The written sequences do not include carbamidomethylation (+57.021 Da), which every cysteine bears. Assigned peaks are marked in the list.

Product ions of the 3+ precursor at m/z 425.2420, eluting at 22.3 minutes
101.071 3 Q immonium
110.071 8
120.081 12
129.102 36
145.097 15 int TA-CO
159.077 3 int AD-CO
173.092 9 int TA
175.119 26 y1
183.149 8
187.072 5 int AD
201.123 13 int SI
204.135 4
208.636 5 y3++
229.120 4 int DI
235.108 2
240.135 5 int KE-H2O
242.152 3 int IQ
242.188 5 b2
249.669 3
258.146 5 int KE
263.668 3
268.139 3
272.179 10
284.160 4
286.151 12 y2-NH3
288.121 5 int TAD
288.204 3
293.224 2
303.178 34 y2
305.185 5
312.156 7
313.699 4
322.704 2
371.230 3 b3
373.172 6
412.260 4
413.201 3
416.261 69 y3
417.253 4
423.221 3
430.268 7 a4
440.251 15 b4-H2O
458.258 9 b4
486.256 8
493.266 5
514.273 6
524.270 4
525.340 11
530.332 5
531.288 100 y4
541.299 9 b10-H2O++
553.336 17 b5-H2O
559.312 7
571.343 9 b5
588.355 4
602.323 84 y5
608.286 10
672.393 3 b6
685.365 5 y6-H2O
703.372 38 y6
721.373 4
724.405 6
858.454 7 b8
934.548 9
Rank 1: IKESITADIQR
Match confidence: 98%
Mods: none; Theoretical neutral mass: 1272.7038 Da; Cleavages seen: 9 of 10; Protein match: CDC48 protein (SMACR_00109, A0A8S8ZNS3); Location: 720-730; Neutral mass: 1272.704 Da; Cleavage: one end was not made by the enzyme; Stretches of unproven order: I1-K2

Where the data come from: Origin (species): Sordaria macrospora. The sample: strain: R19027 (wild type); genotype: wild type; genome: PRJNA391581; material: mycelium; time: 7 days; medium: BMM liquid medium; method: trypsin digestion, pH 8. Proteolytic enzyme: trypsin.